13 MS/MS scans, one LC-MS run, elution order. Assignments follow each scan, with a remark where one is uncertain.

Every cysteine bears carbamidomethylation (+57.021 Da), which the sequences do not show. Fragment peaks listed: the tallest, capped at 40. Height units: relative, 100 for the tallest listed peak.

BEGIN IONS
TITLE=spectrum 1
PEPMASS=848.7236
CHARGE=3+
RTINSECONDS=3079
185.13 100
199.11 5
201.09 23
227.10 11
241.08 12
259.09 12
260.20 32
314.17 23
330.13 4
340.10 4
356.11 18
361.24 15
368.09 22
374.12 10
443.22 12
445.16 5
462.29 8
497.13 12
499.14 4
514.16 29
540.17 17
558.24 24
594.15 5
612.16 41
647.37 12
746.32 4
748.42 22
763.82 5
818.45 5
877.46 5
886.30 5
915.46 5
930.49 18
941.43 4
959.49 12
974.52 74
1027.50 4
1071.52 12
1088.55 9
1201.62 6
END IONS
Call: not identified

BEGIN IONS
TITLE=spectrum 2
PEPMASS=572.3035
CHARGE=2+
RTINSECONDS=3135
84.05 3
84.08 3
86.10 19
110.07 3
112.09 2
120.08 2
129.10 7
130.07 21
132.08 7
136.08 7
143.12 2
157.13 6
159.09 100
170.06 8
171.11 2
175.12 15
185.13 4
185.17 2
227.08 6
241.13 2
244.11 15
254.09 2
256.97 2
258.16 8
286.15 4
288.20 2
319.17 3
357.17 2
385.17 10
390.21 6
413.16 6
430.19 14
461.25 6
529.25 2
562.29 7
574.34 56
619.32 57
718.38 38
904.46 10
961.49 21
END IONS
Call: unassigned

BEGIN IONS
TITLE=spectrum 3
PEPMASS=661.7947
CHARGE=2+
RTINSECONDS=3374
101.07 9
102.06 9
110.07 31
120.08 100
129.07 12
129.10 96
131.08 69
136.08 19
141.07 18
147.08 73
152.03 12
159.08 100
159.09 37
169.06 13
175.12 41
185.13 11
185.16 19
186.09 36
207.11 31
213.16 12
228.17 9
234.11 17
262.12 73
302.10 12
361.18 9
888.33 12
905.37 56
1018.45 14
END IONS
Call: FNVNEDEGLASAG
Probability correct: 0.90
Could also be: none found
Assignments: y2 at 147.08; y3 at 234.11; b2 at 262.12; b3 at 361.18; b8 at 905.37; b9 at 1018.45; y2-H2O at 129.07; b8-NH3 at 888.33; internal DEG at 302.10; imm E at 102.06; imm F at 120.08

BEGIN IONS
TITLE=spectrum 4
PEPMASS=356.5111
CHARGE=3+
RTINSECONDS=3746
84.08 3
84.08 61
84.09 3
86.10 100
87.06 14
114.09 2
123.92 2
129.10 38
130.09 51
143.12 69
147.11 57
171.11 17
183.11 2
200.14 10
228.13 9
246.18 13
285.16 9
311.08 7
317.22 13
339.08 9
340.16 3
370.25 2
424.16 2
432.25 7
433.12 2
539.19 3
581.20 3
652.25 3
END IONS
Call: no peptide assigned

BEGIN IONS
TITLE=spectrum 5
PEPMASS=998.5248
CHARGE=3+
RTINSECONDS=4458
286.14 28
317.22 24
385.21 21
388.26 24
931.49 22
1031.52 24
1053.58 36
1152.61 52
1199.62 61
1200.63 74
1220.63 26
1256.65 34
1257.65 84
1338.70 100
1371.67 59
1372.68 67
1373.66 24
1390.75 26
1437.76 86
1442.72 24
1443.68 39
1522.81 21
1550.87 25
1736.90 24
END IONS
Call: unknown

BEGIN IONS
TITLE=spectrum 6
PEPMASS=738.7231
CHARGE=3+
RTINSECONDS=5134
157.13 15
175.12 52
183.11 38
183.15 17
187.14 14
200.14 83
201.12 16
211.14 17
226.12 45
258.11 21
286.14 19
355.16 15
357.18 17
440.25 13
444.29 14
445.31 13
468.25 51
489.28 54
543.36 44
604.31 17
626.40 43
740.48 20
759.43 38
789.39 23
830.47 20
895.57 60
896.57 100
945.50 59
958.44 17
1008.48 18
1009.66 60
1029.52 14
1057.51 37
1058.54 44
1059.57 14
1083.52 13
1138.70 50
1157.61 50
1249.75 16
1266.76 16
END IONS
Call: no peptide assigned

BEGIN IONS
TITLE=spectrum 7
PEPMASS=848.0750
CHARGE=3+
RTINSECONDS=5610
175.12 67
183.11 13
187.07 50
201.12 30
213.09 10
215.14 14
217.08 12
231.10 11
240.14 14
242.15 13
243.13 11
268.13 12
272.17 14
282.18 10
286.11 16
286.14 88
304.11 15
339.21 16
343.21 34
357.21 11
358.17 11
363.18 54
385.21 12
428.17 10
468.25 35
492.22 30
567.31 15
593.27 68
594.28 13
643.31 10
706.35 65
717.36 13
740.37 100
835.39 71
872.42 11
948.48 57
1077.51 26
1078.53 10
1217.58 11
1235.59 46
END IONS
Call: unknown
Several fragments fit a peptide of similar m/z: EGVVTVEESQTFGTELELTEGMR, charge 3, m/z 847.73; its peaks: y1 at 175.12; b2 at 187.07; b3 at 286.14; y3 at 363.18; b4 at 385.21; y4 at 492.22; y5 at 593.27; y6 at 706.35; y7 at 835.39; y8 at 948.48; y11 at 1235.59

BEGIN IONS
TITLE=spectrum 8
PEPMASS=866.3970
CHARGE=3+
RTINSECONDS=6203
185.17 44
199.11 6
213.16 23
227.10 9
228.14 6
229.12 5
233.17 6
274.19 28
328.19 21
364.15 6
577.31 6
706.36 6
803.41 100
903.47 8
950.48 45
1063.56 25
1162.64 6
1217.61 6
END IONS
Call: unidentified

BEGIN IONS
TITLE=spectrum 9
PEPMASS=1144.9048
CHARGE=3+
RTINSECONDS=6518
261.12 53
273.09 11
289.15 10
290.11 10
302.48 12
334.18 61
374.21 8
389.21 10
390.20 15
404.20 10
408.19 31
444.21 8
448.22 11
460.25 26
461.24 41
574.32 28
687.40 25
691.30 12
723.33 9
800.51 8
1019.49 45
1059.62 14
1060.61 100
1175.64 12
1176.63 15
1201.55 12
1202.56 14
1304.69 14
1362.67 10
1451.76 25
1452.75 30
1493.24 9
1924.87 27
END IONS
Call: unidentified
Several fragments fit a peptide of similar m/z: GYINPYFVTDPERQEAVFEDPYILIANQK, charge 3, m/z 1143.91; its peaks: b3 at 334.18; y3 at 389.21; b4 at 448.22; y4 at 460.25; y9 at 1059.62

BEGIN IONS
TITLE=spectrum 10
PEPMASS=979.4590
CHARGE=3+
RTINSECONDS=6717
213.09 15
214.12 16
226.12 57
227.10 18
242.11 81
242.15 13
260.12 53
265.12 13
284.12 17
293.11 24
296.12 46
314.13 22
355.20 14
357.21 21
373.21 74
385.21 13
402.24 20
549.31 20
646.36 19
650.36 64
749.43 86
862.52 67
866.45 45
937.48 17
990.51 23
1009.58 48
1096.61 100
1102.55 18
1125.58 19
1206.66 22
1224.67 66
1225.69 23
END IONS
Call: unknown

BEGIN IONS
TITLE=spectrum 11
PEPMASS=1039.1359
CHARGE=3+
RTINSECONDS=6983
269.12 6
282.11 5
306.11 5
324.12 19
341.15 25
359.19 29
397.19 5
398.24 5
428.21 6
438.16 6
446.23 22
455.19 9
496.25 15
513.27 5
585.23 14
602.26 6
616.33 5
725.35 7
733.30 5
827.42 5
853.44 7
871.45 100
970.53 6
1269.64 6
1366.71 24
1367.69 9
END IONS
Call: unknown

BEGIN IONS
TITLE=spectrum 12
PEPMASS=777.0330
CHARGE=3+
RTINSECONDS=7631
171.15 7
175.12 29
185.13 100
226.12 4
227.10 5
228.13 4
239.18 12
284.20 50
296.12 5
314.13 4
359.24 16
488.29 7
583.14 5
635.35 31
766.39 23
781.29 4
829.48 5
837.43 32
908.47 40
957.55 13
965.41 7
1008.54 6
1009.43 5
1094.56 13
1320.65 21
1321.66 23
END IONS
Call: no confident match

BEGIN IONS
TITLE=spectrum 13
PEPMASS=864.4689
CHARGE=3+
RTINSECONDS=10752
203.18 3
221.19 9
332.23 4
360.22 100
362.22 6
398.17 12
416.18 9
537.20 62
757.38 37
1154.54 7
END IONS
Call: not identified

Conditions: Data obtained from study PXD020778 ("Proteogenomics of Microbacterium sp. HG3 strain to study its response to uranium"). Sampled organism(s): Microbacterium sp. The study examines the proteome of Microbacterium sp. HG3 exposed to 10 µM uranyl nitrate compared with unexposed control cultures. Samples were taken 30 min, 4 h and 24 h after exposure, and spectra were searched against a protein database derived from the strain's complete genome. enzyme=trypsin. Note that the instrument was Q Exactive HF.